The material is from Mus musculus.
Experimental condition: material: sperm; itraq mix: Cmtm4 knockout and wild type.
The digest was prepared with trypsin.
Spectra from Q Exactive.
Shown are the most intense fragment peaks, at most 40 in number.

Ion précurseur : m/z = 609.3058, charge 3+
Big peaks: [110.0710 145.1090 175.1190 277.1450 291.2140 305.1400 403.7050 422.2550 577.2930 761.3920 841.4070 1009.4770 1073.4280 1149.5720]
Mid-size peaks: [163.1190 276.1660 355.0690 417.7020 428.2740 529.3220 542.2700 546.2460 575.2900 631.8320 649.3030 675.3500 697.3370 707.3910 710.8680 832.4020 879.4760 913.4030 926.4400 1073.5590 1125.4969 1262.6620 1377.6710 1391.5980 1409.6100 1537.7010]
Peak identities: 110.0710: immonium H, 145.1090: intact tag, 277.1450: a1, 291.2140: y1, 305.1400: b1, 428.2740: y2, 529.3220: y3, 546.2460: b4-H2O, 575.2900: y10²⁺, 631.8320: y11²⁺, 675.3500: y12²⁺, 710.8680: y13²⁺, 761.3920: y14²⁺, 1149.5720: y10, 1262.6620: y11
First choice: [iTRAQ4plex]-C[Carbamidomethyl]TASLGGANLGETHK[iTRAQ4plex] plus a sodium ion in place of a proton (+21.982 Da), site not determined (prob. 90%)
Protein match: CUB and zona pellucida-like domain-containing protein 1 (Cuzd1, P70412)
Protein positions: 32-46
Taxon: Mus musculus